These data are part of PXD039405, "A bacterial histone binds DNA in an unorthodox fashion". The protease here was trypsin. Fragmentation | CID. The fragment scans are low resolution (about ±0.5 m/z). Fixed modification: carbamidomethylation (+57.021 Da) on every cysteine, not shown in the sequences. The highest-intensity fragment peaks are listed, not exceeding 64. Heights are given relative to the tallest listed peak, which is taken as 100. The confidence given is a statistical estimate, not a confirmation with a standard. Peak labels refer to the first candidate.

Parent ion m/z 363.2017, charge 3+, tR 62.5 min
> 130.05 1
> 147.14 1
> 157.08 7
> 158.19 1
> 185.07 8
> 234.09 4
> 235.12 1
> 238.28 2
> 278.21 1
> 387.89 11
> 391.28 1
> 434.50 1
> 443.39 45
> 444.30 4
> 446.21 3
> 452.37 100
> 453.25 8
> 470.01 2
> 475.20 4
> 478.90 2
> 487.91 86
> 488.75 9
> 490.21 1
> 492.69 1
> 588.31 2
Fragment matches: 185.07 = b2; 387.89 = y6++; 443.39 = y7-H2O++; 452.37 = y7++; 475.20 = y3; 487.91 = y8++
Call: LAESVLHYR
Est. probability: 99%
Competing matches: none in contention
Modified residues: none
Elemental formula: C49H78N14O14
Error: +1.0 ppm
Organism: Bdellovibrio bacteriovorus
Precursor neutral mass: 1086.583 Da
Order not shown by the fragments: S4-L6, H7-R9